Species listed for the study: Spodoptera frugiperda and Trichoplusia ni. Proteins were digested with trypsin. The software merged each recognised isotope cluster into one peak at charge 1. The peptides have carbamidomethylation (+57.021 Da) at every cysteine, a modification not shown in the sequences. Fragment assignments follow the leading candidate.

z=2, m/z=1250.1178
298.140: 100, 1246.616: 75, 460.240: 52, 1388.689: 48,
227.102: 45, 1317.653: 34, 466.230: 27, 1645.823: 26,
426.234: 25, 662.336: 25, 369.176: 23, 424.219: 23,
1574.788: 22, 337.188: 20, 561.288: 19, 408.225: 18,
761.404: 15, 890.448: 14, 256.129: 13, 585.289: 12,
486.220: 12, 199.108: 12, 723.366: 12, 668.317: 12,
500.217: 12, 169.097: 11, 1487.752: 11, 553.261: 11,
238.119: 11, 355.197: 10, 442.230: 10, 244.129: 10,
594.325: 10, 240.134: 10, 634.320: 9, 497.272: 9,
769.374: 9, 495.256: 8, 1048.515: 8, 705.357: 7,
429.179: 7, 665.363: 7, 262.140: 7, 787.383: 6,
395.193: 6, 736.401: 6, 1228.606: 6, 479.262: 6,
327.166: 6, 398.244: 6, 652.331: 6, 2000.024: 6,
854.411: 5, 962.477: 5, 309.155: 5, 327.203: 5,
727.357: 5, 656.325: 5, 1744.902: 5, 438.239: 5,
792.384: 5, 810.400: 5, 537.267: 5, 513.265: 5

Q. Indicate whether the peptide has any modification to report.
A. No, nothing to report.

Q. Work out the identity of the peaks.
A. 262.14 -> y2, 460.24 -> y4, 561.29 -> y5, 662.34 -> y6, 761.40 -> y7, 890.45 -> y8, 1048.52 -> y10, 1246.62 -> y12, 1317.65 -> y13, 1388.69 -> y14, 1487.75 -> y15, 1574.79 -> y16, 1645.82 -> y17, 1744.90 -> y18, 2000.02 -> y21, 429.18 -> b4, 500.22 -> b5, 854.41 -> b9, 244.13 -> y2-H2O, 442.23 -> y4-H2O, 1228.61 -> y12-H2O, 169.10 -> int(AP), 199.11 -> int(PT), 227.10 -> int(PE), 238.12 -> int(PAS-H2O), 240.13 -> int(APA), 256.13 -> int(PAS), 298.14 -> int(PEA), 327.17 -> int(APAS), 355.20 -> int(PASV), 369.18 -> int(EAPA), 395.19 -> int(PEAP), 426.23 -> int(PASVA), 466.23 -> int(PEAPA), 486.22 -> int(PTSAE), 513.27 -> int(PASVAS), 553.26 -> int(PEAPAS), 585.29 -> int(PTSAEV)

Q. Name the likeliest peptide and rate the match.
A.
1) AMPEAPASVASVAAPTSAEVTTPTDK 0.99

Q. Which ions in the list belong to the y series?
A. y2, y4, y5, y6, y7, y8, y10, y12, y13, y14, y15, y16, y17, y18 and y21.